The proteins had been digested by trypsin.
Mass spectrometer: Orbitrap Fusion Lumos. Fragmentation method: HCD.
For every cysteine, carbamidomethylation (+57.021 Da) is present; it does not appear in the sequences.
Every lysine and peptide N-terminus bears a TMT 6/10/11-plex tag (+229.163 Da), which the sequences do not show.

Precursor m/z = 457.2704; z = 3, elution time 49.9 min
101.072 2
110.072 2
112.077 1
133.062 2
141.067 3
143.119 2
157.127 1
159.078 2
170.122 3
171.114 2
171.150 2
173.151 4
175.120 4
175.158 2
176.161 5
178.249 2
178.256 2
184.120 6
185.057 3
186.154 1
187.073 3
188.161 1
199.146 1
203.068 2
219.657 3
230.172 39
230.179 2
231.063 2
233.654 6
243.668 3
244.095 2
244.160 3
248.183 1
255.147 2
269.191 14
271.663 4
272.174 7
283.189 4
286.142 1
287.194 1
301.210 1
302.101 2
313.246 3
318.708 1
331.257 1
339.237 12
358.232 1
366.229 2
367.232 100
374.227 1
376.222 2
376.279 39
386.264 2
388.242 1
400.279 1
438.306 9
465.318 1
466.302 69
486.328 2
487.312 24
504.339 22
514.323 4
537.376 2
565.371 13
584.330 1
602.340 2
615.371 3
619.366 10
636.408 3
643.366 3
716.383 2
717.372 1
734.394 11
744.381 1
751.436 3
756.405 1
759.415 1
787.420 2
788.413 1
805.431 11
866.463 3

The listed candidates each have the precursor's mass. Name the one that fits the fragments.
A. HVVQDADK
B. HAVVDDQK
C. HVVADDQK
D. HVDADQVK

Pick C, HVVADDQK.

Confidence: high
Ions assigned: 101.072: imm Q, 110.072: imm H, 143.119: internal VA-CO, 159.078: internal AD-CO, 171.114: internal VA, 171.150: internal VV-CO, 184.120: b1^2, 187.073: internal AD, 199.146: internal VV, 203.068: internal DD-CO, 230.172: intact tag, 231.063: internal DD, 233.654: b2^2, 244.095: internal DQ, 244.160: y2-NH3^2, 283.189: b3^2, 286.142: internal VAD, 302.101: internal ADD, 318.708: b4^2, 339.237: a1, 367.232: b1, 376.222: b5^2, 376.279: y1, 438.306: a2, 466.302: b2, 486.328: y2-H2O, 487.312: y2-NH3, 504.339: y2, 537.376: a3, 565.371: b3, 602.340: y3-NH3, 619.366: y3, 636.408: b4, 716.383: y4-H2O, 717.372: y4-NH3, 734.394: y4, 751.436: b5, 787.420: y5-H2O, 788.413: y5-NH3, 805.431: y5, 866.463: b6